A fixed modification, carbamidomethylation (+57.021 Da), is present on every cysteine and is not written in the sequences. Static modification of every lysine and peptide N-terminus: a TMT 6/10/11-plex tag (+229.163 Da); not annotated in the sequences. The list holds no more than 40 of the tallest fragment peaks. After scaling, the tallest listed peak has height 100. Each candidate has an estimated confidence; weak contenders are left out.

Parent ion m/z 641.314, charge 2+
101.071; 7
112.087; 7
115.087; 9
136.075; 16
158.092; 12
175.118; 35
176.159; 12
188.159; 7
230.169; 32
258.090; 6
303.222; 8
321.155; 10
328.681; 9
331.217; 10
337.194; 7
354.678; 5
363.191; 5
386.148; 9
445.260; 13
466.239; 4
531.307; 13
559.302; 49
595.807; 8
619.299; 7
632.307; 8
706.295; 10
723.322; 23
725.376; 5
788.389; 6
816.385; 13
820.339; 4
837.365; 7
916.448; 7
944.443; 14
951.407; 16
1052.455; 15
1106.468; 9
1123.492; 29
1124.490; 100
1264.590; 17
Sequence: TNNPCQYR [high, 99%]
Molecular formula: C50[13C]4H85N16[15N]O17S
Cleavages seen: 6 of 7
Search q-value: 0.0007
Protein's organism: Nematostella vectensis
Order not shown by the fragments: P4-C5
Peaks accounted for: 101.07 is imm. Q, 112.09 is imm. R-NH3, 136.08 is imm. Y, 158.09 is y1-NH3, 175.12 is y1, 230.17 is whole tag, 258.09 is int. PC, 303.22 is a1, 321.16 is y2-NH3, 331.22 is b1, 386.15 is int. PCQ, 445.26 is b2, 466.24 is y3, 531.31 is a3, 559.30 is b3, 632.31 is prec-H2O^2, 706.30 is y5-NH3, 723.32 is y5, 788.39 is a5, 816.39 is b5, 820.34 is y6-NH3, 837.37 is y6, 916.45 is a6, 944.44 is b6, 951.41 is y7

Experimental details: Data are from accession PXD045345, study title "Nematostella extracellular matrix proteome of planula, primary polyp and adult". The sample originates from Nematostella vectensis. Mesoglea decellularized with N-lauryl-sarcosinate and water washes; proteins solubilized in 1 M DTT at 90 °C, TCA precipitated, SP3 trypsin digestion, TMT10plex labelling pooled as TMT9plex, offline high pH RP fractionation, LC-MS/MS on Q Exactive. Enzymatic digestion was performed using trypsin. Measured on Q Exactive.